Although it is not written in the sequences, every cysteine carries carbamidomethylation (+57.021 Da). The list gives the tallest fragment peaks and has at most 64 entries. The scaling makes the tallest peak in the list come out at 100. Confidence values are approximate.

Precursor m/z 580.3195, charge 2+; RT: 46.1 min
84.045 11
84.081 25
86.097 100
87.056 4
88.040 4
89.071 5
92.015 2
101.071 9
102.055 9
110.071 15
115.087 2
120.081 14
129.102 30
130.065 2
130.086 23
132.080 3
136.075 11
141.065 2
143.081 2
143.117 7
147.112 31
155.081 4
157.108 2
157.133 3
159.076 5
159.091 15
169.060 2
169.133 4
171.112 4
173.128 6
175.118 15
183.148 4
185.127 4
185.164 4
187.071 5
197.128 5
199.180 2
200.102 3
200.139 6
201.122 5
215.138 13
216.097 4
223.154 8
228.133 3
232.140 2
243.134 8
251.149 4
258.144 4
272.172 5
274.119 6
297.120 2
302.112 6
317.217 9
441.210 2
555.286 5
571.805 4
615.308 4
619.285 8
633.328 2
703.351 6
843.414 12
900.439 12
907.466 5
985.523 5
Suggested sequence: RDELTLDGIK
Conf.: probable, 90%
Modified residues: none
Mass error: -0.0 ppm
Bond coverage: 4 of 9
Stretches of unproven order: R1-T5, L6-D7
Fragment assignments:
  84.05 imm(E-H2O)
  84.08 imm(K-NH3)
  86.10 imm(L/I)
  88.04 imm(D)
  102.06 imm(E)
  129.10 y(1)-H2O
  130.09 y(1)-NH3
  147.11 y(1)
  317.22 y(3)
  571.81 parent-NH3(2+)
  615.31 b(5)
  843.41 b(7)
  900.44 b(8)
  985.52 y(9)-H2O

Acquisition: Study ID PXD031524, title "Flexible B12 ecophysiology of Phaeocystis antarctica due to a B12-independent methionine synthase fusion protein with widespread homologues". The material is from Phaeocystis antarctica. Protein cleavage by trypsin. The instrument was Q Exactive.